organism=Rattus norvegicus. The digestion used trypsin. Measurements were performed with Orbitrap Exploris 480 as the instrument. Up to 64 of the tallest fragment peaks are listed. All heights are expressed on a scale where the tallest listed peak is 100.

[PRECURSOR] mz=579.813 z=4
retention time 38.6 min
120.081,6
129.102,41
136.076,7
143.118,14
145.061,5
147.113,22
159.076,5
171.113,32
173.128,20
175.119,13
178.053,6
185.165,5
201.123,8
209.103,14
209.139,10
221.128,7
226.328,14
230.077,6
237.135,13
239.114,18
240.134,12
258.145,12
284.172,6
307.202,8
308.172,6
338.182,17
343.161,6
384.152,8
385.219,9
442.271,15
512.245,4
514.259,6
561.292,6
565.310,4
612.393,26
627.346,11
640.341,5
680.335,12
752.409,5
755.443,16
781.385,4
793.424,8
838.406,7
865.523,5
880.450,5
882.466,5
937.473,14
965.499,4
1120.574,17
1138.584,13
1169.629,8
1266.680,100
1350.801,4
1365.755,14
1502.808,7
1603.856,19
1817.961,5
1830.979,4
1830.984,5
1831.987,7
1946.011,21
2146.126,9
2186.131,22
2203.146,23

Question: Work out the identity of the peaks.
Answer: y1 at 147.113; y2 at 284.172; y3 at 385.219; y4 at 514.259; y5 at 627.346; y6 at 755.443; y7++ at 442.271; y11 at 1169.629; y12 at 1266.680; y13 at 1365.755; y14 at 1502.808; y15 at 1603.856; y17 at 1830.984; y18 at 1946.011; y20 at 2146.126; y21 at 2203.146; b2 at 171.113; b3 at 258.145; y1-H2O at 129.102; y7-H2O at 865.523; y15-H2O++ at 793.424; y21-NH3 at 2186.131; b3-H2O at 240.134; a2 at 143.118; GS internal at 145.061; SL-CO internal at 173.128; SL internal at 201.123; HV-CO internal at 209.139; DN internal at 230.077; HV internal at 237.135; TH internal at 239.114; THV internal at 338.182; LDN internal at 343.161; PGGGN[+0.9840] internal at 384.152; PGGGN[+0.9840]K internal at 512.245; y17 isotope at 1831.987

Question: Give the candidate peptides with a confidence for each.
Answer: IGSLDNITHVPGGGN[+0.9840]KKIETHK
Conf.: fairly high, 95%